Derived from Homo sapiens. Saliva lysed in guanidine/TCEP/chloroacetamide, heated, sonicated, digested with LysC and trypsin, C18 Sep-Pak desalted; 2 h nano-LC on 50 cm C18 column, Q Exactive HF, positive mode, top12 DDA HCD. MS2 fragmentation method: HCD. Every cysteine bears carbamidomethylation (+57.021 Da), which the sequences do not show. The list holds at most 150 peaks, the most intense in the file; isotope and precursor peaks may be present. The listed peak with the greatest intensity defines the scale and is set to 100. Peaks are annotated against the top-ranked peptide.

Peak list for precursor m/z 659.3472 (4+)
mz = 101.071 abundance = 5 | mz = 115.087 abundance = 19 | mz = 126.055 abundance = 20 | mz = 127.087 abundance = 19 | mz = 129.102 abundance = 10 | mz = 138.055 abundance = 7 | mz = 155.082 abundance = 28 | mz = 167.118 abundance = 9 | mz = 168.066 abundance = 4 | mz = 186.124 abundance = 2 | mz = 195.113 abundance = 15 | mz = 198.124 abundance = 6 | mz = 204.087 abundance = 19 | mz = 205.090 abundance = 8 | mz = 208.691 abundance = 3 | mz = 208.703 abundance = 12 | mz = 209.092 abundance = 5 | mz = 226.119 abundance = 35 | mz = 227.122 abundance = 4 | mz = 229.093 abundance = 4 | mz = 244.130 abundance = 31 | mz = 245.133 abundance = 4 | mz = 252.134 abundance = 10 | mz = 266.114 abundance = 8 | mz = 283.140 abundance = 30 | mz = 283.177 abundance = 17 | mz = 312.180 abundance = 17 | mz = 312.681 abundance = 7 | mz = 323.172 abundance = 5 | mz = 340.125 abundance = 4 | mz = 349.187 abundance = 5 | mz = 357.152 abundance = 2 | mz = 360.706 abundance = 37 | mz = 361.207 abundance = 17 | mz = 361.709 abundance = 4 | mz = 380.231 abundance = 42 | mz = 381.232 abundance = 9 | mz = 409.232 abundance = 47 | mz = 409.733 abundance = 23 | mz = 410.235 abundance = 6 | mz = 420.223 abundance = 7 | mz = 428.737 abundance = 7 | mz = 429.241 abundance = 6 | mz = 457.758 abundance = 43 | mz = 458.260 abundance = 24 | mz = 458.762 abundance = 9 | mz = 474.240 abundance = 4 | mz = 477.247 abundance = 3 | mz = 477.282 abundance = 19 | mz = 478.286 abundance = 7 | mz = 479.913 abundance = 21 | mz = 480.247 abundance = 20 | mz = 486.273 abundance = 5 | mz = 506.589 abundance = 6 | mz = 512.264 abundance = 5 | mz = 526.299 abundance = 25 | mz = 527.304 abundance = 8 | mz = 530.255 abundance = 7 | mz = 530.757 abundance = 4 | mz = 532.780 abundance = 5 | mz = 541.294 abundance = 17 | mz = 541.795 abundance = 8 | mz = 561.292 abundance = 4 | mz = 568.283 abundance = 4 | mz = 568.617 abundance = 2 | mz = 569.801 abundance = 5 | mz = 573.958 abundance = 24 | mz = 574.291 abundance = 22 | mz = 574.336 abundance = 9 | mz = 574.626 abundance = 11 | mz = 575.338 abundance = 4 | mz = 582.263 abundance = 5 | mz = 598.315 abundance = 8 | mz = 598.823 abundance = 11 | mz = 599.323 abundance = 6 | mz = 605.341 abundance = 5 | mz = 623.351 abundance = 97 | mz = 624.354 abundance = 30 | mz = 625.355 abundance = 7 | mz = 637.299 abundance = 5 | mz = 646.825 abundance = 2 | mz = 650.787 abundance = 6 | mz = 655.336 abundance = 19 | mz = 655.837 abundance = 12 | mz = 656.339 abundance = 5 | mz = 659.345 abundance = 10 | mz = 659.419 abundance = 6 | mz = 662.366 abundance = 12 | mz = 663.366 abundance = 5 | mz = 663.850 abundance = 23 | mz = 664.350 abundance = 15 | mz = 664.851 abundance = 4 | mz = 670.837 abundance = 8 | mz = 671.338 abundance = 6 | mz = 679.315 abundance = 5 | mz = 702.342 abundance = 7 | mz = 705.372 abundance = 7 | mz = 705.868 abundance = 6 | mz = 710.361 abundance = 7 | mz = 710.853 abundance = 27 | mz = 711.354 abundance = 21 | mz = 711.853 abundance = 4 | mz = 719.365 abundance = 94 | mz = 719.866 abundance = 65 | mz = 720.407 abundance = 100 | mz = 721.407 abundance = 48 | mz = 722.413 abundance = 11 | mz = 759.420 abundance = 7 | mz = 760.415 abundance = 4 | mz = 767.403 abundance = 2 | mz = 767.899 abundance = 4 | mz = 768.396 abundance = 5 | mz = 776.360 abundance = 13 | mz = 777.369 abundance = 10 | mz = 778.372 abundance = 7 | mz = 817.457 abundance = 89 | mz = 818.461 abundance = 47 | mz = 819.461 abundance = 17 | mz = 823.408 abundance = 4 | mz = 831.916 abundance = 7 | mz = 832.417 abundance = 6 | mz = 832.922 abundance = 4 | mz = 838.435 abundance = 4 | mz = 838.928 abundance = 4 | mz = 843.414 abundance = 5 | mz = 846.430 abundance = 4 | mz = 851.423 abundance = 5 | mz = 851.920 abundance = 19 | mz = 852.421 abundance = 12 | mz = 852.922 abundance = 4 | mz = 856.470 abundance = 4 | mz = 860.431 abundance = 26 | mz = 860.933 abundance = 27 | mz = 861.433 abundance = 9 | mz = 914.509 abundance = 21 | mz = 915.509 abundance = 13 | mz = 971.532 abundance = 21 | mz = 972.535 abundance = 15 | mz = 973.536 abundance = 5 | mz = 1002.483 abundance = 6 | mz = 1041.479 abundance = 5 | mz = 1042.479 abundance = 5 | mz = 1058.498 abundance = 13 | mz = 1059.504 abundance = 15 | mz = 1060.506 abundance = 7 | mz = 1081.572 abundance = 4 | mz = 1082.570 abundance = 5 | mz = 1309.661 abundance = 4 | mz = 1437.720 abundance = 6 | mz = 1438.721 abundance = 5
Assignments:
526.30: y(5)
623.35: y(6)
312.18: y(6)++
720.41: y(7)
360.71: y(7)++
817.46: y(8)
409.23: y(8)++
914.51: y(9)
457.76: y(9)++
971.53: y(10)
486.27: y(10)++
195.11: b(2)
252.13: b(3)
477.25: b(5)
605.34: b(6)
1309.66: b(14)
655.34: b(14)++
1437.72: b(15)
719.37: b(15)++
767.90: b(16)++
129.10: y(1)-H2O
646.83: b(14)-NH3++
710.36: b(15)-H2O++
710.85: b(15)-NH3++
167.12: a(2)
127.09: internal PG-CO
155.08: internal PG
186.12: internal KG
198.12: internal QP-CO
226.12: internal QP
229.09: internal NGG
283.14: internal PGQ
283.18: internal PKG
323.17: internal QPP
349.19: internal PPPG
357.15: internal NGGQ
380.23: internal PKGP
420.22: internal QPPP
477.28: internal PKGPP
574.34: internal PKGPPP
101.07: immonium Q
227.12: internal QP isotope
312.68: y(6)++ isotope
361.21: y(7)++ isotope
361.71: y(7)++ 2nd isotope
381.23: internal PKGP isotope
409.73: y(8)++ isotope
410.24: y(8)++ 2nd isotope
458.26: y(9)++ isotope
458.76: y(9)++ 2nd isotope
478.29: internal PKGPP isotope
527.30: y(5) isotope
575.34: internal PKGPPP isotope
624.35: y(6) isotope
625.36: y(6) 2nd isotope
655.84: b(14)++ isotope
656.34: b(14)++ 2nd isotope
711.35: b(15)-NH3++ isotope
711.85: b(15)-NH3++ 2nd isotope
719.87: b(15)++ isotope
721.41: y(7) isotope
722.41: y(7) 2nd isotope
768.40: b(16)++ isotope
818.46: y(8) isotope
819.46: y(8) 2nd isotope
915.51: y(9) isotope
972.54: y(10) isotope
973.54: y(10) 2nd isotope
1438.72: b(15) isotope
Hits:
#1 PPGQPKNGGQPPPGQPKGPPPPPGQPK at M+1 - fairly high, 90%
Mods: none
Chemical formula: C119H185N35O33
Monoisotopic mass: 2632.3874 Da
Observed mass: 2633.360 Da (M+1 peak)